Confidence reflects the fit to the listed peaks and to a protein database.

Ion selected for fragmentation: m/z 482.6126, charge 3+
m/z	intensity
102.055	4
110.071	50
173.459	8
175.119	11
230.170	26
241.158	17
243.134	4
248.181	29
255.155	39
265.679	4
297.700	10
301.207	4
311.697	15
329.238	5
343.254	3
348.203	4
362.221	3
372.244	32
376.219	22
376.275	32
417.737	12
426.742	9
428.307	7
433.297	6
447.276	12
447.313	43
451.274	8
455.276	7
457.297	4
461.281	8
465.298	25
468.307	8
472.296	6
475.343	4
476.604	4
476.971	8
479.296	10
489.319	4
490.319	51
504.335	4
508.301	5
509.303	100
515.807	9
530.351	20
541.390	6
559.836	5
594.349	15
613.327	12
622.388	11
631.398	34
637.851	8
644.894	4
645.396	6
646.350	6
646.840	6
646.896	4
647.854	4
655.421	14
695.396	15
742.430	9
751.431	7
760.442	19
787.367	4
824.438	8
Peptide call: [TMT6plex]-AAHIETM[Oxidation]AK[TMT6plex], 0.99
Modifications: a TMT 6/10/11-plex tag on the N-terminus, oxidation on M7 and a TMT 6/10/11-plex tag on K9; Chemical formula: C57[13C]8H110N14[15N]2O18S; Precursor error: +3.2 ppm; Cleavages seen: 8 of 8; Source protein: Protein FAM161A (FAM161A, Q3B820); Location: 104-112; Observed mass: 1444.816 Da; Order taken from the database: none
Identified fragments: 102.06 immonium E, 110.07 immonium H, 230.17 intact tag, 243.13 internal IE, 255.16 b3++, 301.21 b1, 311.70 b4++, 348.20 y4++, 372.24 b2, 376.22 b5++, 376.28 y1, 417.74 b6-H2O++, 426.74 b6++, 447.31 y2, 461.28 precursor-CH4SO+++, 476.60 precursor-H2O+++, 509.30 b3, 530.35 y3-CH4SO, 594.35 y3, 622.39 b4, 631.40 y4-CH4SO, 695.40 y4, 751.43 b5, 760.44 y5-CH4SO, 824.44 y5

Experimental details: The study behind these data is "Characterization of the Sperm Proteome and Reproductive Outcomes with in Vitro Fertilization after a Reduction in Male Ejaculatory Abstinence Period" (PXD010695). The analysed material came from Homo sapiens. Conditions of this sample: material: sperm from semen; clinical group: normal. Digest: trypsin. Instrument: Orbitrap Fusion; fragmentation: HCD.